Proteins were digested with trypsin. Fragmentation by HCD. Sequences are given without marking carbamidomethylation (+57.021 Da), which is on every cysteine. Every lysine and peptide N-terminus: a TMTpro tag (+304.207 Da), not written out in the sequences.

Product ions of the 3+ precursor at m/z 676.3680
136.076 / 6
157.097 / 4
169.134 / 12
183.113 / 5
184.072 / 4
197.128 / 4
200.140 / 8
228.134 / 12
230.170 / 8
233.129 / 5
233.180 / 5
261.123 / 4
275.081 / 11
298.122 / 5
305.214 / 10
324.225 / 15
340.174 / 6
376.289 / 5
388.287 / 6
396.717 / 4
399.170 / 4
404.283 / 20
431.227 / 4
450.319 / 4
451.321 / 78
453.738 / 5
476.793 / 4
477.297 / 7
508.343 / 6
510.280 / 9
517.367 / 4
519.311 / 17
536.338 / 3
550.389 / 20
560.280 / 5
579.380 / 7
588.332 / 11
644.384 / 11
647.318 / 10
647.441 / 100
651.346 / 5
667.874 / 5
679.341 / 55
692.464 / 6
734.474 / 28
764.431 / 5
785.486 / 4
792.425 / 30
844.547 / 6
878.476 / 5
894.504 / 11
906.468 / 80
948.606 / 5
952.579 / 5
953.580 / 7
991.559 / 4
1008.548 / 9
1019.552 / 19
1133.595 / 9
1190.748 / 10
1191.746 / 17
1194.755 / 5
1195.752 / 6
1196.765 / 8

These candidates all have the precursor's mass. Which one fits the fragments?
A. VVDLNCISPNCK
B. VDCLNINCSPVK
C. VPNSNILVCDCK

The answer is B, VDCLNINCSPVK. A count of matched b and y ions gives 2 for A, 14 for B and 2 for C.

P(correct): 0.99
Annotated peaks:
m/z 169.134: internal PV-CO
m/z 197.128: internal PV
m/z 200.140: internal LN-CO
m/z 228.134: internal LN
m/z 275.081: internal NC
m/z 305.214: tag ion
m/z 324.225: y3++
m/z 376.289: a1
m/z 404.283: b1
m/z 451.321: y1
m/z 519.311: b2
m/z 550.389: y2
m/z 647.441: y3
m/z 651.346: a3
m/z 679.341: b3
m/z 734.474: y4
m/z 764.431: a4
m/z 792.425: b4
m/z 878.476: a5
m/z 894.504: y5
m/z 906.468: b5
m/z 991.559: a6
m/z 1008.548: y6
m/z 1019.552: b6
m/z 1133.595: b7